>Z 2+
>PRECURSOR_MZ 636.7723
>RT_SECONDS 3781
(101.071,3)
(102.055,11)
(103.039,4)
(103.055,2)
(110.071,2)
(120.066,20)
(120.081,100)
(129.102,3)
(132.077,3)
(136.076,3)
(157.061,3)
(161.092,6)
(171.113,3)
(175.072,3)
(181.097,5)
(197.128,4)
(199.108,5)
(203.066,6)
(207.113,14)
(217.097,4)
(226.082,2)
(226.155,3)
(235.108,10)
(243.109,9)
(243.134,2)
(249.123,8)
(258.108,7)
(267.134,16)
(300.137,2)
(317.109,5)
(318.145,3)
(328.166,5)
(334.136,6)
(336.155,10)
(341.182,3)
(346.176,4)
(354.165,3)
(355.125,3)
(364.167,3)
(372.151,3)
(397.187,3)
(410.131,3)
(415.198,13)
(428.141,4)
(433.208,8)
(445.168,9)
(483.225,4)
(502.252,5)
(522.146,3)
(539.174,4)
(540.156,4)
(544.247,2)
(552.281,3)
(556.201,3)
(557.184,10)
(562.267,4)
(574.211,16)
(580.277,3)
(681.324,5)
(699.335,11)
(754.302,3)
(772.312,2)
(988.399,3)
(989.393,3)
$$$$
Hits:
1) SDNQEPTFSFT (almost certain)
Formula: C55H77N13O22; Mass error: -0.4 ppm; Explained intensity: 77%; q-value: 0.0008; Protein: Vitellogenin-6 (vit-6, P18948); Residues: 172-182; Protein's organism: Caenorhabditis elegans; Observed mass: 1271.530 Da; Peptide ends: one end was not made by the enzyme; Order not fixed by the main ion series: S1-D2, P6-T7
Explained peaks: 120.066: y1 +T; 267.134: y2 +F; 354.165: y3 +S; 699.335: y6 +PTF; 203.066: b2 +SD; 317.109: b3 +N; 445.168: b4 +Q; 574.211: b5 +E; 772.312: b7 +PT; 102.055: y1-H2O; 249.123: y2-H2O; 336.155: y3-H2O; 483.225: y4-H2O; 681.324: y6-H2O; 428.141: b4-NH3; 556.201: b5-H2O; 557.184: b5-NH3; 754.302: b7-H2O; 988.399: b9-H2O; 989.393: b9-NH3; 175.072: a2; 171.113: int PT-CO; 181.097: int PT-H2O; 199.108: int PT; 207.113: int FS-CO; 217.097: int FS-H2O; 235.108: int FS; 243.109: int NQ; 258.108: int QE; 328.166: int PTF-H2O; 346.176: int PTF; 372.151: int NQE; 433.208: int PTFS; 580.277: int PTFSF; 101.071: immonium Q; 120.081: immonium F

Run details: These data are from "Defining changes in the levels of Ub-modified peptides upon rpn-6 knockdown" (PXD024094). In terms of species, the sample is from Caenorhabditis elegans. Sample conditions: material: whole worms; genotype: wild type; time: day 5 of adulthood; extract: diGly (K-ε-GG) peptide enrichment; treatment: vector RNAi (control). The proteins were cleaved with trypsin. These are HCD spectra acquired on Q Exactive HF.